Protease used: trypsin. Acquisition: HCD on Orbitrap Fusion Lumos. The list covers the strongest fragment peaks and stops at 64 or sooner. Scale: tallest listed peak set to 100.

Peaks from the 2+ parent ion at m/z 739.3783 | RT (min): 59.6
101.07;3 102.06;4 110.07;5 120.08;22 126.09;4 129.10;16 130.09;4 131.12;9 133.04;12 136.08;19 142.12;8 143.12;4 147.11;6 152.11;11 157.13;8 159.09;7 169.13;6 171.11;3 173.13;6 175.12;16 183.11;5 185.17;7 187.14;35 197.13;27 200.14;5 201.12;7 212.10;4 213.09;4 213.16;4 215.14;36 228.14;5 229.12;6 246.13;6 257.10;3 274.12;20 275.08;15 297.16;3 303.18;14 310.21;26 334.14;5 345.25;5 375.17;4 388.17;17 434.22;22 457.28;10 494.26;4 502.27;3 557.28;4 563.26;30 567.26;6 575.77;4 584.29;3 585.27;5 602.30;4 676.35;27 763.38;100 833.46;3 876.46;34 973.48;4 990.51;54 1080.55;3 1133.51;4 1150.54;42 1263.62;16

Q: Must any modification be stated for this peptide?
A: Reportable modification: yes; carbamidomethylation on C4.

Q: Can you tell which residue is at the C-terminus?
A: Residue: arginine (R).

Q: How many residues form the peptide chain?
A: The peptide has 13 residues.

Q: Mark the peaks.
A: {"y1": 175.12, "y3": 303.18, "y4": 434.22, "y5": 563.26, "y6": 676.35, "y7": 763.38, "y8": 876.46, "y9": 990.51, "y10": 1150.54, "y10^2": 575.77, "y11": 1263.62, "b2": 215.14, "b5": 602.30, "y9-NH3": 973.48, "y10-NH3": 1133.51, "y10-NH3^2": 567.26, "b2-H2O": 197.13, "b3-H2O": 310.21, "b5-H2O": 584.29, "b5-NH3": 585.27, "a2": 187.14, "int LS-CO": 173.13, "int LS-H2O": 183.11, "int NL-CO": 200.14, "int LS": 201.12, "int NL": 228.14, "int LC(+57.02)-CO": 246.13, "int LC(+57.02)": 274.12, "int C(+57.02)N": 275.08, "int TLC(+57.02)": 375.17, "int LC(+57.02)N": 388.17, "immonium E": 102.06, "immonium C(cam)": 133.04}

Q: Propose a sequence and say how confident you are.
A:
#1 LTLC(+57.02)NLSIEMGAR | 95%

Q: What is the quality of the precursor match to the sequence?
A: Theoretical m/z 739.3787; mass error -0.6 ppm.